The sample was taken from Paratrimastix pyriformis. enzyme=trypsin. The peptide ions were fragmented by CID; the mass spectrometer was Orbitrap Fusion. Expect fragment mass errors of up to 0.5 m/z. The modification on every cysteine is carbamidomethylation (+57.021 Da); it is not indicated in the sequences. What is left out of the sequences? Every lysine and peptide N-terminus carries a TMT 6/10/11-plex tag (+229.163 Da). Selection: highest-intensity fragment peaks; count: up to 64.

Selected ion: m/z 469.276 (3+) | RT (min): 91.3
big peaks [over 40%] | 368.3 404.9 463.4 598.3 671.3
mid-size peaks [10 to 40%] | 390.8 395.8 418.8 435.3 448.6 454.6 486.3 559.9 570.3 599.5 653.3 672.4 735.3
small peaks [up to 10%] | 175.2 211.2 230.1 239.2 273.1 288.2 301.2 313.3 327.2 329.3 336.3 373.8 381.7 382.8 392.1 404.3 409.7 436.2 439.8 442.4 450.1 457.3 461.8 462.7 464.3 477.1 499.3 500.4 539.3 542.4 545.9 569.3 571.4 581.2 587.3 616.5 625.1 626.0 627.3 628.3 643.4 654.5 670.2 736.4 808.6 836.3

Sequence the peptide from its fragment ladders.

Precursor at m/z 469.276 and 3+, hence neutral mass 1404.806 Da.

y series, C-terminal end first, starting from the mass of water plus a proton (19.018):
y1 175.2: +156.2 = R
y2 288.2: +113.0 = L/I
y3 435.3: +147.1 = F
y4 598.3: +163.0 = Y
y5 735.3: +137.0 = H
y6 836.3: +101.0 = T
Beyond the last y ion, up to the whole peptide (MH+): 569.5 = a stretch that the mass alone does not identify

Beginning at a proton (1.007), read the b ions from the N-terminus:
b1 329.3: +328.3 = V with the terminal +229.16
b2 442.4: +113.1 = L/I
b3 499.3: +56.9 = G
b4 570.3: +71.0 = A
b5 671.3: +101.0 = T
b6 808.6: +137.3 = H

Matched to VLGATHYFLR, 1404.808 Da calc. The steps do not tell L from I, so the letters chosen there are not shown by the ladders.

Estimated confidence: 0.99
Ion assignments: 175.2 -> y1 | 288.2 -> y2 | 301.2 -> a1 | 329.3 -> b1 | 336.3 -> b5^2 | 368.3 -> y5^2 | 395.8 -> b6-H2O^2 | 404.9 -> b6^2 | 409.7 -> y6-H2O^2 | 418.8 -> y6^2 | 435.3 -> y3 | 436.2 -> y3 iso1 | 442.4 -> b2 | 454.6 -> y7^2 | 463.4 -> precursor-H2O^3 | 486.3 -> b7^2 | 499.3 -> b3 | 500.4 -> b3 iso1 | 539.3 -> y9^2 | 559.9 -> b8^2 | 570.3 -> b4 | 571.4 -> b4 iso1 | 581.2 -> y4-NH3 | 598.3 -> y4 | 616.5 -> b9^2 | 653.3 -> b5-H2O | 654.5 -> b5-H2O iso1 | 671.3 -> b5 | 672.4 -> b5 iso1 | 735.3 -> y5 | 736.4 -> y5 iso1 | 808.6 -> b6 | 836.3 -> y6